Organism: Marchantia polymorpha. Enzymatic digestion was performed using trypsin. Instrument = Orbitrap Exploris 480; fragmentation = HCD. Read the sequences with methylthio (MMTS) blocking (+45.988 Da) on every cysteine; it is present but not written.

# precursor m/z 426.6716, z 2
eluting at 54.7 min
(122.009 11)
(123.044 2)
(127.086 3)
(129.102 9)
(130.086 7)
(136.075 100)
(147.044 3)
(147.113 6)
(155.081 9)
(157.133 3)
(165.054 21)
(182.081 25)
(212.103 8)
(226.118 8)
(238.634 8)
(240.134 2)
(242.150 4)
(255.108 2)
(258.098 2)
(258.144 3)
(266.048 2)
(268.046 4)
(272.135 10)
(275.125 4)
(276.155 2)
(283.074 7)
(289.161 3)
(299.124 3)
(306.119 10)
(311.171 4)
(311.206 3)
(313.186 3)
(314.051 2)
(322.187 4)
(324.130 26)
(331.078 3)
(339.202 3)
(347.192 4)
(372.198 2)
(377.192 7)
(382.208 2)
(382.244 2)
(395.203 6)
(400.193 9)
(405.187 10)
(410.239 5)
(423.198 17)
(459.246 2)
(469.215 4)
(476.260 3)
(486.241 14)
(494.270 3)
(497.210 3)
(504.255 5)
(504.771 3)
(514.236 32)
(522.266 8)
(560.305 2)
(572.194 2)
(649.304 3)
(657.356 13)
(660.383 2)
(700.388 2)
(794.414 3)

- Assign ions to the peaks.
  y1	182.081
y2	331.078
b3	324.130
b4	423.198
b4^2	212.103
b5	522.266
b3-H2O	306.119
b4-H2O	405.187
b5-H2O	504.255
a4	395.203
a5	494.270
imm. Y	136.075

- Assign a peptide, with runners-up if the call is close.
  EGHVVCY - 0.90

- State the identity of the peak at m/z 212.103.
  What appears at m/z 212.103 is b4^2, namely the first 4 residues (EGHV), charge 2+.

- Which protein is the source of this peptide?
  Lipoyl-binding domain-containing protein (AXG93_1335s1120, A0A176W7L6), residues 246 to 252.